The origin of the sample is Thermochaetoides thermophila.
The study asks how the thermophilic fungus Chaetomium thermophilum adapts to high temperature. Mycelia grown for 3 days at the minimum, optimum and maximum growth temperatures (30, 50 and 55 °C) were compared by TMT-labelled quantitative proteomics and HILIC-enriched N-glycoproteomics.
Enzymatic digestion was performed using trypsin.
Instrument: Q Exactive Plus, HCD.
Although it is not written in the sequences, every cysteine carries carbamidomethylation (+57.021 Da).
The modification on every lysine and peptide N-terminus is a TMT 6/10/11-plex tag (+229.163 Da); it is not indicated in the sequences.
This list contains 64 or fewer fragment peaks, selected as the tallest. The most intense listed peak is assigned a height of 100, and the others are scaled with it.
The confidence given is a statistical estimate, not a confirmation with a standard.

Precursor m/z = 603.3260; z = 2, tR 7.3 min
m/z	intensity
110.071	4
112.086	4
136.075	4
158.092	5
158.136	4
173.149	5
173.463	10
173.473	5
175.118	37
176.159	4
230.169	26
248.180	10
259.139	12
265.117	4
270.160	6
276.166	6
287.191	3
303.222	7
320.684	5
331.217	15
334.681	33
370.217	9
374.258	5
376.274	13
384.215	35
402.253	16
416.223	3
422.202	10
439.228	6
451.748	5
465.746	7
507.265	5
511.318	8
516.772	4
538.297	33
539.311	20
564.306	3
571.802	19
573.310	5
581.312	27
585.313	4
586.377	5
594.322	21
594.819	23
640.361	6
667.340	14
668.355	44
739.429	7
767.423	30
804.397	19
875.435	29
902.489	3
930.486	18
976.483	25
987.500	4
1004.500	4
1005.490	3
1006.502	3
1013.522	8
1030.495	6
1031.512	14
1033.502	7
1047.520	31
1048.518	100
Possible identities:
1. TAHEVYTR (confidence 99%)
Calculated mass: 1204.6403 Da
Precursor error: -2.4 ppm
Cleavages seen: 7 of 7
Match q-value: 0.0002
Taxon: Chaetomium thermophilum
Order not fixed by the main ion series: none
Labelled peaks: 110.071: immonium H, 112.086: immonium R-NH3, 136.075: immonium Y, 158.092: y1-NH3, 175.118: y1, 230.169: whole tag, 259.139: y2-NH3, 265.117: YT internal, 276.166: y2, 303.222: a1, 331.217: b1, 334.681: b4++, 374.258: a2, 384.215: b5++, 402.253: b2, 422.202: y3-NH3, 439.228: y3, 465.746: b6++, 507.265: b7-H2O++, 511.318: a3, 538.297: y4, 539.311: b3, 594.322: parent-H2O++, 594.819: parent-H2O++ M+1, 640.361: a4, 667.340: y5, 668.355: b4, 739.429: a5, 767.423: b5, 804.397: y6, 875.435: y7, 902.489: a6, 930.486: b6, 1013.522: b7-H2O